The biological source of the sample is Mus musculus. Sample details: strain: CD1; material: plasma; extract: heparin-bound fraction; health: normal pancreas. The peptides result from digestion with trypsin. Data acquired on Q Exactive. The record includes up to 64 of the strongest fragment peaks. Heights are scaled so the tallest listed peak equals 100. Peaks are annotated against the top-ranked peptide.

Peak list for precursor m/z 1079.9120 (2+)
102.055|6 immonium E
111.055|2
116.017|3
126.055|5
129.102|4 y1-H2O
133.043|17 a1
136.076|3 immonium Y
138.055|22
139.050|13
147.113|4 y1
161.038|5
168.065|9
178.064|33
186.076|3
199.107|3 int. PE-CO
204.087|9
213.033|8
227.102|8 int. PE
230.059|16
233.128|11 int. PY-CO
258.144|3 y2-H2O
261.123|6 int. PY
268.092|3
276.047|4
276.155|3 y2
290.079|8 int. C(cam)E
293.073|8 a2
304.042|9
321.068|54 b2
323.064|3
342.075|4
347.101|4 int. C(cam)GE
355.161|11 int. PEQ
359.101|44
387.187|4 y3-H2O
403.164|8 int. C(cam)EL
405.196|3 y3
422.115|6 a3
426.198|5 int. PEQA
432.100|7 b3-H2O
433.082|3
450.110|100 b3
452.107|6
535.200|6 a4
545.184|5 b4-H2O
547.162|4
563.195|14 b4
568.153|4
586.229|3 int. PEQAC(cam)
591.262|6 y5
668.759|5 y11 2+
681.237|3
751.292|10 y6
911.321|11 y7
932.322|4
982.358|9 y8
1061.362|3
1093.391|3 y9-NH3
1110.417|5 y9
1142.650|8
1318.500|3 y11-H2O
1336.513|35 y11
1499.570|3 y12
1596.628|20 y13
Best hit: C(cam)C(cam)ELPYPEQAC(cam)C(cam)GEEEK
Match confidence: firm
Chemical formula: C86H131N23O34S4
Calculated monoisotopic mass: 2157.8112 Da
Mass error: -0.8 ppm
Bonds covered: 13 of 16
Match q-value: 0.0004
Neutral mass: 2157.809 Da